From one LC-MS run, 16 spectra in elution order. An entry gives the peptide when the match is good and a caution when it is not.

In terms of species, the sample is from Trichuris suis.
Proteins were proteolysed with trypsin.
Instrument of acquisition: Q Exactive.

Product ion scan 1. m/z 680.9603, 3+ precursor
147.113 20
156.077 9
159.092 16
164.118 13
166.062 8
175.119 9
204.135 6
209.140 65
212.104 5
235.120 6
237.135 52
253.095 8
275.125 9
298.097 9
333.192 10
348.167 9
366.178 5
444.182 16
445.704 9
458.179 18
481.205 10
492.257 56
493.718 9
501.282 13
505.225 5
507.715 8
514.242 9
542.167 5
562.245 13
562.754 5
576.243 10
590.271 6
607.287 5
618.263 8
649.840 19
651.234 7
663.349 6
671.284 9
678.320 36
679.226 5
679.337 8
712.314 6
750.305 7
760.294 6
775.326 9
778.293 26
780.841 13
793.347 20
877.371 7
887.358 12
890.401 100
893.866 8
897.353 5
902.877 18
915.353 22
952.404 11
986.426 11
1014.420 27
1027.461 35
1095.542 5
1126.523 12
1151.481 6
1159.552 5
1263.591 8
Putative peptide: HVEDHC[Carbamidomethyl]HVHPDADGYRP
Assignment confidence: firm
Could also be: none in contention
Error: -3.2 ppm
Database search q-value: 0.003
Peptide ends: one end was not made by the enzyme
Fragment matches: 209.14 -> a2; 235.12 -> internal HP; 237.14 -> b2; 253.10 -> internal DH; 298.10 -> internal HC[Carbamidomethyl]; 348.17 -> b3-H2O; 366.18 -> b3; 445.70 -> y8++; 458.18 -> b7++; 481.21 -> b4; 492.26 -> y4; 505.23 -> y9-H2O++; 507.72 -> b8++; 542.17 -> internal EDHC[Carbamidomethyl]; 576.24 -> b9++; 590.27 -> a5; 607.29 -> y5; 618.26 -> b5; 678.32 -> y6; 712.31 -> y12++; 750.31 -> a6; 778.29 -> b6; 780.84 -> y13++; 793.35 -> y7; 887.36 -> a7; 890.40 -> y8; 893.87 -> y15-H2O++; 902.88 -> y15++; 915.35 -> b7; 952.40 -> y16++; 986.43 -> a8; 1014.42 -> b8; 1027.46 -> y9; 1126.52 -> y10; 1151.48 -> b9; 1263.59 -> y11

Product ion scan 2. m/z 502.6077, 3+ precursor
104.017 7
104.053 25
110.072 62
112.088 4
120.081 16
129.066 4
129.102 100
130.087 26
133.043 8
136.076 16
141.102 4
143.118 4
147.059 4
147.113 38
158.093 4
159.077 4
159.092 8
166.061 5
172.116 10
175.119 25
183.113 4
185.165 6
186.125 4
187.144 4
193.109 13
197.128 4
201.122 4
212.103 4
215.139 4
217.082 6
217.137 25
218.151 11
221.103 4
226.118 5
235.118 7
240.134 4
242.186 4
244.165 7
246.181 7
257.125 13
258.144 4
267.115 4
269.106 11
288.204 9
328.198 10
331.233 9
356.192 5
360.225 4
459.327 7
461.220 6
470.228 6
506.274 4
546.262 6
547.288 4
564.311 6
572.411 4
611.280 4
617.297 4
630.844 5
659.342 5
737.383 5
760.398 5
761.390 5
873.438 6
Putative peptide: MLKDENSDIKLAK with an M+1 precursor
Assignment confidence: firm
Could also be: none in contention
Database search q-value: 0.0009
Taxon: Trichuris suis
Fragment matches: 104.05 -> M immonium; 129.10 -> y1-H2O; 130.09 -> y1-NH3; 147.11 -> y1; 201.12 -> y2-NH3; 217.14 -> a2; 218.15 -> y2; 331.23 -> y3; 459.33 -> y4; 572.41 -> y5; 617.30 -> b5; 630.84 -> y11++

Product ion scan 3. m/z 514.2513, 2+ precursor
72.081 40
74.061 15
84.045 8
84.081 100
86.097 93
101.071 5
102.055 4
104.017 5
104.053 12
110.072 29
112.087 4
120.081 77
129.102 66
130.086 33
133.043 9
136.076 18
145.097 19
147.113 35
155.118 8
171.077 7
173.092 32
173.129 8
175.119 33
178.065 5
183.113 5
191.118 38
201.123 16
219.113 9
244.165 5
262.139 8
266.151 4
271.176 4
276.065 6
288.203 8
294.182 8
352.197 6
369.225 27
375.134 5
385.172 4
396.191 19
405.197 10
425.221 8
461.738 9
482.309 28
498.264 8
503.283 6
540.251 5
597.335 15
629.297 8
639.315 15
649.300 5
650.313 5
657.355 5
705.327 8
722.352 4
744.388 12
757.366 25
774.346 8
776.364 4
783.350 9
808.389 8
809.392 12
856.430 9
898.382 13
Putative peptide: AFSAM[Oxidation]LQDK with an M+1 precursor
Assignment confidence: fair
Could also be: none in contention
Fragment matches: 84.05 -> Q-NH3 immonium; 84.08 -> K-NH3 immonium; 86.10 -> L/I immonium; 101.07 -> Q immonium; 104.05 -> M immonium; 120.08 -> F immonium; 129.10 -> y1-H2O; 130.09 -> y1-NH3; 147.11 -> y1; 191.12 -> a2; 219.11 -> b2; 262.14 -> y2; 503.28 -> y4; 650.31 -> y5; 657.36 -> y6-CH4SO; 744.39 -> y7-CH4SO; 808.39 -> y7; 809.39 -> y7 13C

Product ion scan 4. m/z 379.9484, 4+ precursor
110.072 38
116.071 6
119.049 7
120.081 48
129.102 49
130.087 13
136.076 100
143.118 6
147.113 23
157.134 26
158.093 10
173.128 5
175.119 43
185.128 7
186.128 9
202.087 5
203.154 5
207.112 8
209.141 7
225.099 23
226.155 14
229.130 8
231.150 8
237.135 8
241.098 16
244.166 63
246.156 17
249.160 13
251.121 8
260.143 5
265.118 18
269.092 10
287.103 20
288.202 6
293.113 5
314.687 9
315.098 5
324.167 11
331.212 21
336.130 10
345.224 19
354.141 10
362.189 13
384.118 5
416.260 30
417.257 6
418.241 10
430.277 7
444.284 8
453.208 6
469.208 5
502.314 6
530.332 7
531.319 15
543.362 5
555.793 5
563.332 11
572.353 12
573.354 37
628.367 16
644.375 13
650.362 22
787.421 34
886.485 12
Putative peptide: LYESHVHSFAVAR with an M+1 precursor
Assignment confidence: firm
Could also be: none in contention
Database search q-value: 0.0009
Taxon: Trichuris suis
Fragment matches: 110.07 -> H immonium; 120.08 -> F immonium; 136.08 -> Y immonium; 158.09 -> y1-NH3; 175.12 -> y1; 229.13 -> y2-NH3; 246.16 -> y2; 249.16 -> a2; 324.17 -> internal SHV; 336.13 -> internal ESH-H2O; 345.22 -> y3; 354.14 -> internal ESH; 416.26 -> y4; 453.21 -> internal ESHV; 555.79 -> y10++; 563.33 -> y5; 650.36 -> y6; 787.42 -> y7; 886.49 -> y8

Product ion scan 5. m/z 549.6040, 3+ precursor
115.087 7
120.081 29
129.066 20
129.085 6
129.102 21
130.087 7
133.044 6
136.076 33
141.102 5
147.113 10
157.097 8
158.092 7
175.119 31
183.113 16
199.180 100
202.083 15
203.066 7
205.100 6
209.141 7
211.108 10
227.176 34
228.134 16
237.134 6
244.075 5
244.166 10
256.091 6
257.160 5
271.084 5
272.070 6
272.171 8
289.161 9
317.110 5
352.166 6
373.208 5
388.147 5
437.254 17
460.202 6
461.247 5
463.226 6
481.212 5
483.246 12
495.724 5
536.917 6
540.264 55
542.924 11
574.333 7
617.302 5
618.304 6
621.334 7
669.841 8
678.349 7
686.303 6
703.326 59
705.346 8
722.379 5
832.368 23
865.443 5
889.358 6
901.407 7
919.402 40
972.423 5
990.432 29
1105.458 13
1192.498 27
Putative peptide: LILNSDASEYGGHNR with an M+1 precursor
Assignment confidence: firm
Could also be: none in contention
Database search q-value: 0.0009
Taxon: Trichuris suis
Fragment matches: 136.08 -> Y immonium; 158.09 -> y1-NH3; 175.12 -> y1; 199.18 -> a2; 202.08 -> internal NS; 203.07 -> internal SD; 205.10 -> y3-NH3++; 227.18 -> b2; 228.13 -> internal LN; 289.16 -> y2; 317.11 -> internal NSD; 352.17 -> y6++; 388.15 -> internal NSDA; 460.20 -> y8++; 483.25 -> y4; 495.72 -> y9++; 540.26 -> y5; 686.30 -> y6-NH3; 703.33 -> y6; 832.37 -> y7; 919.40 -> y8; 972.42 -> y9-H2O; 990.43 -> y9; 1105.46 -> y10; 1192.50 -> y11

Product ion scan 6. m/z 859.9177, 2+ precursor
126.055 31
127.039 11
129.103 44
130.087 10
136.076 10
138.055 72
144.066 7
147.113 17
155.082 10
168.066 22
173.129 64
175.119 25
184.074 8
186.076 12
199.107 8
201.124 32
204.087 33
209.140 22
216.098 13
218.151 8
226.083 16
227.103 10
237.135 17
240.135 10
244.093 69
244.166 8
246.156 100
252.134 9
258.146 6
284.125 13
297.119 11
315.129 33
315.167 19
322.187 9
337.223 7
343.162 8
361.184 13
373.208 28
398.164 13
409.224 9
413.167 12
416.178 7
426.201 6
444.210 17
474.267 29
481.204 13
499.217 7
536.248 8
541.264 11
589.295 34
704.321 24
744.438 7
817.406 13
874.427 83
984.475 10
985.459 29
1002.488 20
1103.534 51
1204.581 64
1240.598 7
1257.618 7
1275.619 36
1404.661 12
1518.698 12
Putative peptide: TVNEATTQGLDDLDAR
Assignment confidence: firm
Could also be: none in contention
Error: +5.2 ppm
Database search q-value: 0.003
Taxon: Trichuris suis
Peptide ends: one end was not made by the enzyme
Fragment matches: 173.13 -> a2; 175.12 -> y1; 201.12 -> b2; 216.10 -> internal NE-CO; 226.08 -> internal NE-H2O; 244.09 -> internal NE; 246.16 -> y2; 297.12 -> internal NEA-H2O; 315.13 -> internal NEA; 315.17 -> b3; 343.16 -> internal VNE; 361.18 -> y3; 416.18 -> internal NEAT; 426.20 -> b4-H2O; 444.21 -> b4; 474.27 -> y4; 589.30 -> y5; 704.32 -> y6; 817.41 -> y7; 874.43 -> y8; 984.48 -> y9-H2O; 985.46 -> y9-NH3; 1002.49 -> y9; 1103.53 -> y10; 1204.58 -> y11; 1257.62 -> y12-H2O; 1275.62 -> y12; 1404.66 -> y13; 1518.70 -> y14

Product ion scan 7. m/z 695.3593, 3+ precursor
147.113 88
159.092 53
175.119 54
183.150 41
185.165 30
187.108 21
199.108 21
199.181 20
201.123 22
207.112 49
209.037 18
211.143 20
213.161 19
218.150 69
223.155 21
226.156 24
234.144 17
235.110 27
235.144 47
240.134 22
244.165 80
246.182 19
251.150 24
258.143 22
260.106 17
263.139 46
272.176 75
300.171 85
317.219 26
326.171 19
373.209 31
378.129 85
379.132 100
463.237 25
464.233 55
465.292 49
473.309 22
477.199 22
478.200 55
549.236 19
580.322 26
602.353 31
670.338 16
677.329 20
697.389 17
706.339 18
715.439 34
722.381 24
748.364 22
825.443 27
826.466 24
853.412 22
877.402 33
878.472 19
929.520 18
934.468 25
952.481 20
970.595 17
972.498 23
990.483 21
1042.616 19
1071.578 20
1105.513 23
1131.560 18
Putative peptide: YADDKIFVC[Carbamidomethyl]QQLEGGIVK with an M+1 precursor
Assignment confidence: firm
Could also be: none in contention
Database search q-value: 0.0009
Taxon: Trichuris suis
Fragment matches: 147.11 -> y1; 207.11 -> a2; 235.11 -> b2; 246.18 -> y2; 473.31 -> y5; 602.35 -> y6; 706.34 -> b6; 715.44 -> y7; 826.47 -> y8-NH3; 853.41 -> b7; 934.47 -> b8-H2O; 952.48 -> b8

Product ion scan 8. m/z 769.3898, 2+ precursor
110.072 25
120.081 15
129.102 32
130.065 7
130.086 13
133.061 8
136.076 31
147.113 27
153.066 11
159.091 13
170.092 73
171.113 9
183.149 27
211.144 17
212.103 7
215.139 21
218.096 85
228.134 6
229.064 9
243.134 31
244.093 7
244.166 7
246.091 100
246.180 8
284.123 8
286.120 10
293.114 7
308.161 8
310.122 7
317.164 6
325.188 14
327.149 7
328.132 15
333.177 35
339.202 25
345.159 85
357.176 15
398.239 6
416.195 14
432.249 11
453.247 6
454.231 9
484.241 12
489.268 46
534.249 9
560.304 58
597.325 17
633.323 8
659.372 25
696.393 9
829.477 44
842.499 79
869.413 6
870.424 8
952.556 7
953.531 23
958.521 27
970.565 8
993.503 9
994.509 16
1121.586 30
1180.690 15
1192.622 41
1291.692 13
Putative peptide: NMVAYEGLVAGVGEK with an M+1 precursor
Assignment confidence: firm
Could also be: none in contention
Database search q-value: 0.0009
Fragment matches: 129.10 -> y1-H2O; 130.09 -> y1-NH3; 136.08 -> Y immonium; 147.11 -> y1; 171.11 -> internal VA; 218.10 -> a2; 228.13 -> internal VAG; 229.06 -> b2-NH3; 246.09 -> b2; 293.11 -> internal YE; 317.16 -> a3; 327.15 -> b3-H2O; 328.13 -> b3-NH3; 333.18 -> y3; 345.16 -> b3; 416.20 -> b4; 432.25 -> y4; 489.27 -> y5; 560.30 -> y6; 659.37 -> y7; 829.48 -> y9; 958.52 -> y10; 1121.59 -> y11; 1192.62 -> y12; 1291.69 -> y13

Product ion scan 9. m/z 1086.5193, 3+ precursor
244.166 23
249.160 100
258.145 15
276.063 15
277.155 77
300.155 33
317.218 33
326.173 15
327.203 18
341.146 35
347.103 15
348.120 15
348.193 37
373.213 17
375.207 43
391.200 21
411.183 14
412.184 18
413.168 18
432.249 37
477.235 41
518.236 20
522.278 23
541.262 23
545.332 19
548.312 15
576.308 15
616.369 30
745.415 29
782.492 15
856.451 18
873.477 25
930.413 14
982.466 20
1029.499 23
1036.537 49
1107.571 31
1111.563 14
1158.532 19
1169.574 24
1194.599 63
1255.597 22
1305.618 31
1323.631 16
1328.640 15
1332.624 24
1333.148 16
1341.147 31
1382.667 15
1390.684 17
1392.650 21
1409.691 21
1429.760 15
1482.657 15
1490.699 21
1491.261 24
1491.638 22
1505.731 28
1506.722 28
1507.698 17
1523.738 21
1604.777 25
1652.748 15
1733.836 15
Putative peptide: YLAEVATGDDRNSIVENSQSAYQEALDVAK with an M+1 precursor
Assignment confidence: good
Could also be: YLAEVATGDDRNSIVEN[Deamidated]SQSAYQEALDVAK, speculative
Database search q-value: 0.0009
Taxon: Trichuris suis
Fragment matches (first sequence): 249.16 -> a2; 277.16 -> b2; 300.16 -> internal AEV; 317.22 -> y3; 348.19 -> b3; 373.21 -> y7++; 432.25 -> y4; 477.24 -> b4; 545.33 -> y5; 548.31 -> a5; 576.31 -> b5; 616.37 -> y6; 745.42 -> y7; 856.45 -> y8-NH3; 873.48 -> y8; 1036.54 -> y9; 1107.57 -> y10; 1111.56 -> y20++; 1194.60 -> y11; 1305.62 -> b12; 1332.62 -> y25-NH3++; 1341.15 -> y25++; 1390.68 -> y26++; 1392.65 -> b13; 1409.69 -> y13; 1490.70 -> y28++; 1505.73 -> b14; 1506.72 -> y14-NH3; 1523.74 -> y14; 1604.78 -> b15; 1652.75 -> y15; 1733.84 -> b16

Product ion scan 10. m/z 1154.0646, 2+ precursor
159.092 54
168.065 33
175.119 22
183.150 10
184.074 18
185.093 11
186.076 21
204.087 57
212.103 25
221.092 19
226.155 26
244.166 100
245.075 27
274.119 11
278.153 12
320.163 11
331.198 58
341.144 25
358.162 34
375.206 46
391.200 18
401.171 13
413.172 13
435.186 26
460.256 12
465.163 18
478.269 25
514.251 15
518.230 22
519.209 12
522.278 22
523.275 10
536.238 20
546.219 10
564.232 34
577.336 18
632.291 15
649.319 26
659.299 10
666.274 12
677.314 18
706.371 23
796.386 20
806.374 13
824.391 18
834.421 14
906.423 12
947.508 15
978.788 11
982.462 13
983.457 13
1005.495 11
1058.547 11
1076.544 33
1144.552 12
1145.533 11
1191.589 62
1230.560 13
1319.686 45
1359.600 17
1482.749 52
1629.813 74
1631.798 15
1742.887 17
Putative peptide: YGVDEIFYKDELQEVFSPK with an M+1 precursor
Assignment confidence: firm
Could also be: none in contention
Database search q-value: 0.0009
Fragment matches: 185.09 -> internal SP; 221.09 -> b2; 226.16 -> y2-H2O; 244.17 -> y2; 245.08 -> internal DE; 320.16 -> b3; 331.20 -> y3; 358.16 -> internal DEI; 435.19 -> b4; 460.26 -> y4-H2O; 478.27 -> y4; 536.24 -> a5; 546.22 -> b5-H2O; 564.23 -> b5; 577.34 -> y5; 649.32 -> a6; 659.30 -> b6-H2O; 677.31 -> b6; 706.37 -> y6; 796.39 -> a7; 806.37 -> b7-H2O; 824.39 -> b7; 834.42 -> y7; 906.42 -> b15-NH3++; 947.51 -> y8; 1058.55 -> y9-H2O; 1076.54 -> y9; 1144.55 -> p-H2O++; 1191.59 -> y10; 1230.56 -> b10; 1319.69 -> y11; 1359.60 -> b11; 1482.75 -> y12; 1629.81 -> y13; 1742.89 -> y14

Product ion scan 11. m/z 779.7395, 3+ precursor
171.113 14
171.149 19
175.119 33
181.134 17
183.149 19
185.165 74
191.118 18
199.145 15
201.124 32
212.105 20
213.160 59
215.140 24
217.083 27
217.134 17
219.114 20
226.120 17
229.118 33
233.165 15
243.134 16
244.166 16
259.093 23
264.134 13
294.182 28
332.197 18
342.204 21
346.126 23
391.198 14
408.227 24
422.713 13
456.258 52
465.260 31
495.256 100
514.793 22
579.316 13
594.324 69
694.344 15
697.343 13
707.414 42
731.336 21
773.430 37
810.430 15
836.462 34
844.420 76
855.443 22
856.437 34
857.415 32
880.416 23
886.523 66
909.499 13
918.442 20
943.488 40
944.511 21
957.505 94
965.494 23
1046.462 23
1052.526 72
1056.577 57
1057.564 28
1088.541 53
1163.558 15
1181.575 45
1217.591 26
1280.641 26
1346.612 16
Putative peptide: FPNKEDLIVVESEEIVSNFK with an M+1 precursor
Assignment confidence: firm
Could also be: none in contention
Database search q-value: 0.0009
Fragment matches: 217.13 -> a2; 294.18 -> y2; 342.20 -> internal DLI; 346.13 -> internal ESE; 391.20 -> y3-NH3; 408.23 -> y3; 422.71 -> b7++; 495.26 -> y4; 594.32 -> y5; 707.41 -> y6; 731.34 -> b6; 836.46 -> y7; 844.42 -> b7; 957.51 -> b8; 965.49 -> y8; 1052.53 -> y9; 1056.58 -> b9; 1163.56 -> y10-H2O; 1181.58 -> y10; 1280.64 -> y11

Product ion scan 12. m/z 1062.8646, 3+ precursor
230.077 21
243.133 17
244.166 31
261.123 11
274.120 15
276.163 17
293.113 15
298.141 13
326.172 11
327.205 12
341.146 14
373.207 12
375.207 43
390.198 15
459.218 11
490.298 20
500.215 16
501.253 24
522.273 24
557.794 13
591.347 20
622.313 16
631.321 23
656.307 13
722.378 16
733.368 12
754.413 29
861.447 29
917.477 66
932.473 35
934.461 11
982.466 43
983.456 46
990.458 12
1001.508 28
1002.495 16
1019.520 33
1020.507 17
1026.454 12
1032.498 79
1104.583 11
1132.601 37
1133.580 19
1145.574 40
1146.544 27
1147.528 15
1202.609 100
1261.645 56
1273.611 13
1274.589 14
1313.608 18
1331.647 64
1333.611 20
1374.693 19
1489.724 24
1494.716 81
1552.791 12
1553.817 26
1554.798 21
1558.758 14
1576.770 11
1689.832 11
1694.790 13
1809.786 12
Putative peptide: RTLSSSTQASIEIDSLYEGIDYYTTITR with an M+3 precursor
Assignment confidence: firm
Could also be: none in contention
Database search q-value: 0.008
Taxon: Trichuris suis
Fragment matches: 243.13 -> internal IE; 276.16 -> y2; 293.11 -> internal YE; 490.30 -> y4; 501.25 -> b10-H2O++; 557.79 -> b11-H2O++; 591.35 -> y5; 622.31 -> b12-H2O++; 631.32 -> b12++; 754.41 -> y6; 861.45 -> b8; 917.48 -> y7; 932.47 -> b9; 982.47 -> b18-H2O++; 1001.51 -> b10-H2O; 1002.50 -> b10-NH3; 1019.52 -> b10; 1032.50 -> y8; 1132.60 -> b11; 1145.57 -> y9; 1202.61 -> y10; 1261.65 -> b12; 1331.65 -> y11; 1489.72 -> b14; 1494.72 -> y12; 1558.76 -> b15-H2O; 1576.77 -> b15; 1689.83 -> b16

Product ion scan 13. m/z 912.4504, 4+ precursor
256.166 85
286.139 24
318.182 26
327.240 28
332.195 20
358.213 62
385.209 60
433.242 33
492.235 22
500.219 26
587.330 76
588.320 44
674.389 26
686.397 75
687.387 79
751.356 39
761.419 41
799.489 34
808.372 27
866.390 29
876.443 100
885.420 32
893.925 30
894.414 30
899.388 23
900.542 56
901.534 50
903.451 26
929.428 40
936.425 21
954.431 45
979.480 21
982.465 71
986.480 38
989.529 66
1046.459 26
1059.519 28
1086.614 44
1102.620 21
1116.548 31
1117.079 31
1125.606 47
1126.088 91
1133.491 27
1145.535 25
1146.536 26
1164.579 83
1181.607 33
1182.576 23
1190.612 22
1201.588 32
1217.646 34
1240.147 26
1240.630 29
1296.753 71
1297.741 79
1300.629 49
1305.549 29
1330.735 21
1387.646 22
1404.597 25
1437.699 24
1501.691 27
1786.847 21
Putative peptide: AFVQQLSETNTVPLFLAGDLNSPSHLDWTTDTK with an M+1 precursor
Assignment confidence: fair
Could also be: AFVQQLSETN[Deamidated]TVPLFLAGDLNSPSHLDWTTDTK, speculative
Taxon: Trichuris suis
Fragment matches (first sequence): 286.14 -> internal GDL; 318.18 -> b3; 332.20 -> internal FLA; 358.21 -> internal PLF; 687.39 -> b6; 751.36 -> y6; 866.39 -> y7; 885.42 -> y16-NH3++; 893.93 -> y16++; 903.45 -> b8; 929.43 -> y17++; 979.48 -> y8; 986.48 -> b9-H2O; 1059.52 -> y19++; 1116.55 -> y9; 1164.58 -> y21++; 1201.59 -> b11-H2O; 1300.63 -> y11; 1387.65 -> y12; 1501.69 -> y13; 1786.85 -> y16

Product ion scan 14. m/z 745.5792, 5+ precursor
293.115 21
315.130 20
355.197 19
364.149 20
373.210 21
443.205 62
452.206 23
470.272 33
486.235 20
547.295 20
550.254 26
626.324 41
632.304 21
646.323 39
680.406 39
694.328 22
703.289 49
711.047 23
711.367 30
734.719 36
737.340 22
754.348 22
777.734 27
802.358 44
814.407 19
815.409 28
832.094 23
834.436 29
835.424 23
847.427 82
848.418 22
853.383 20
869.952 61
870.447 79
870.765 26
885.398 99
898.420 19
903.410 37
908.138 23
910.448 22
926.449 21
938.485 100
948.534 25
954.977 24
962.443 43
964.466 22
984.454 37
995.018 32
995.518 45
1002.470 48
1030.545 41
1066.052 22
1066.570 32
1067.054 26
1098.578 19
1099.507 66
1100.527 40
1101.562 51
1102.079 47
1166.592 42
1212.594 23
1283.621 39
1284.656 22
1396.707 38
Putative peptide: MPSGIGC[Carbamidomethyl]VTVLNYEAAALHAASILALHDHYVWSR with an M+1 precursor
Assignment confidence: good
Could also be: none in contention
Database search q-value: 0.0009
Taxon: Trichuris suis
Fragment matches: 355.20 -> internal PSGI; 364.15 -> internal YEA; 486.24 -> b5; 547.30 -> y4; 550.25 -> y8++; 703.29 -> b7; 711.05 -> y19+++; 734.72 -> y20+++; 777.73 -> y21+++; 802.36 -> b8; 832.09 -> y22+++; 834.44 -> y14++; 847.43 -> y6; 869.95 -> y15++; 870.45 -> y15++ 13C; 885.40 -> b9-H2O; 903.41 -> b9; 938.49 -> y16++; 962.44 -> y7; 984.45 -> b10-H2O; 995.02 -> y17++; 995.52 -> y17++ 13C; 1002.47 -> b10; 1030.55 -> y18++; 1066.05 -> y19++; 1099.51 -> y8; 1101.56 -> y20++; 1212.59 -> y9; 1283.62 -> y10; 1396.71 -> y11

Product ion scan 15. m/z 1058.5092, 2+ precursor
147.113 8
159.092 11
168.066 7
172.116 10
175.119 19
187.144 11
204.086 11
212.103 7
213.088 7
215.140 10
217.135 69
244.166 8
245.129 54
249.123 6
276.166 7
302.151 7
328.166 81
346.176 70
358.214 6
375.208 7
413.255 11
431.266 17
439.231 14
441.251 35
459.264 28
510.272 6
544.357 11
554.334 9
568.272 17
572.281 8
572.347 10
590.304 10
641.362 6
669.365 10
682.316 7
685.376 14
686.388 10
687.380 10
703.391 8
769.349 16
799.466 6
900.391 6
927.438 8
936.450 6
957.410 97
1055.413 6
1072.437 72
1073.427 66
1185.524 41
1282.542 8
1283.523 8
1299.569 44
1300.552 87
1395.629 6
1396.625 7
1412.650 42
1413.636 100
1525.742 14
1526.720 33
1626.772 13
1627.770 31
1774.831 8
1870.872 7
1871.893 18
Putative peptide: MLPFTILN[Deamidated]IDGMSNEYTR
Assignment confidence: firm
Could also be: none in contention
Error: +1.0 ppm
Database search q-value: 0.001
Taxon: Trichuris suis
Fragment matches: 175.12 -> y1; 187.14 -> internal TI-CO; 215.14 -> internal TI; 217.14 -> a2; 245.13 -> b2; 249.12 -> internal FT; 276.17 -> y2; 328.17 -> internal PFT-H2O; 346.18 -> internal PFT; 358.21 -> internal LPF; 439.23 -> y3; 459.26 -> internal LPFT; 568.27 -> y4; 572.35 -> internal PFTIL; 590.30 -> b5; 682.32 -> y5; 685.38 -> b6-H2O; 703.39 -> b6; 769.35 -> y6; 900.39 -> y7; 927.44 -> y16-H2O++; 936.45 -> y16++; 957.41 -> y8; 1055.41 -> y9-NH3; 1072.44 -> y9; 1185.52 -> y10; 1282.54 -> y11-H2O; 1283.52 -> y11-NH3; 1300.55 -> y11; 1395.63 -> y12-H2O; 1396.63 -> y12-H2O 13C; 1413.64 -> y12; 1526.72 -> y13; 1627.77 -> y14; 1774.83 -> y15; 1871.89 -> y16

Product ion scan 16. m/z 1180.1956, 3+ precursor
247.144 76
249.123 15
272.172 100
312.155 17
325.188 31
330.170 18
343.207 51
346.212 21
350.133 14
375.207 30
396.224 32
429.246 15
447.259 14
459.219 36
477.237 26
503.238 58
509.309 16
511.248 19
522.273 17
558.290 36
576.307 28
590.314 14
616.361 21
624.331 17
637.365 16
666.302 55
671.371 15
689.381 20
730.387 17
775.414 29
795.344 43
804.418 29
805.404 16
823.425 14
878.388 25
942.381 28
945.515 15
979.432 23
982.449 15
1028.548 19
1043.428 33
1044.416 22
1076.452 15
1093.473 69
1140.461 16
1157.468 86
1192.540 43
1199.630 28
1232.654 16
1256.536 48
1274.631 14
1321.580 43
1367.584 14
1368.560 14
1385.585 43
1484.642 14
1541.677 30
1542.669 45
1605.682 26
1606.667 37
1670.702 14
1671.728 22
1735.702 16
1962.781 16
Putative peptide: VFVTEIDPINALQ[Deamidated]AC[Carbamidomethyl]MEGYEVNTM[Oxidation]EYC[Carbamidomethyl]APR with an M+1 precursor
Assignment confidence: tentative
Could also be: VFVTEIDPINALQAC[Carbamidomethyl]MEGYEVNTM[Oxidation]EYC[Carbamidomethyl]APR with an M+2 precursor, speculative; VFVTEIDPIN[Deamidated]ALQAC[Carbamidomethyl]MEGYEVNTM[Oxidation]EYC[Carbamidomethyl]APR with an M+1 precursor, speculative
Taxon: Trichuris suis
Fragment matches (first sequence): 247.14 -> b2; 272.17 -> y2; 325.19 -> internal PIN; 343.21 -> y3; 346.21 -> b3; 350.13 -> internal EGY; 396.22 -> internal PINA; 429.25 -> b4-H2O; 447.26 -> b4; 477.24 -> internal FVTE; 503.24 -> y4; 509.31 -> internal PINAL; 558.29 -> b5-H2O; 576.31 -> b5; 666.30 -> y5; 671.37 -> b6-H2O; 689.38 -> b6; 795.34 -> y6; 804.42 -> b7; 878.39 -> y7-CH4SO; 942.38 -> y7; 979.43 -> y8-CH4SO; 1043.43 -> y8; 1093.47 -> y9-CH4SO; 1157.47 -> y9; 1192.54 -> y10-CH4SO; 1199.63 -> b11; 1256.54 -> y10; 1321.58 -> y11-CH4SO; 1367.58 -> y23++; 1368.56 -> y11-NH3; 1385.59 -> y11; 1484.64 -> y12-CH4SO; 1541.68 -> y13-CH4SO; 1542.67 -> y13-CH4SO 13C; 1605.68 -> y13; 1670.70 -> y14-CH4SO